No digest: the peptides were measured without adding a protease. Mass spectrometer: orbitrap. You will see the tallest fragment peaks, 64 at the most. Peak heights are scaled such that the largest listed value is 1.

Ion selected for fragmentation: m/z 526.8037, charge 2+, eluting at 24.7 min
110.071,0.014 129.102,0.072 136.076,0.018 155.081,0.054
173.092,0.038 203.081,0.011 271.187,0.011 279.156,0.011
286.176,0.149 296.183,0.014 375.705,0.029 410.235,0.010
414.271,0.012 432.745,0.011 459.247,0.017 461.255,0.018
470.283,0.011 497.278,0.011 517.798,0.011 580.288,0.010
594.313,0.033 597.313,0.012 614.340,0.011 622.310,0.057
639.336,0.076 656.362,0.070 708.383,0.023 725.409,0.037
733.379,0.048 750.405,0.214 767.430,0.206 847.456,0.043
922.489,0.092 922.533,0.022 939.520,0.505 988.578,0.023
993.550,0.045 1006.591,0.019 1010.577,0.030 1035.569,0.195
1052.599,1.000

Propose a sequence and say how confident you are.
RRYYKPGL
Assignment confidence: confident

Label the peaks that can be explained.
136.076 Imm-Y, 286.176 y3, 296.183 b2-NH3, 375.705 b5-NH3++, 414.271 y4, 432.745 b6++, 459.247 b3-NH3, 461.255 b7++, 517.798 precursor-H2O++, 622.310 b4-NH3, 639.336 b4, 750.405 b5-NH3, 767.430 b5, 847.456 b6-NH3, 1052.599 precursor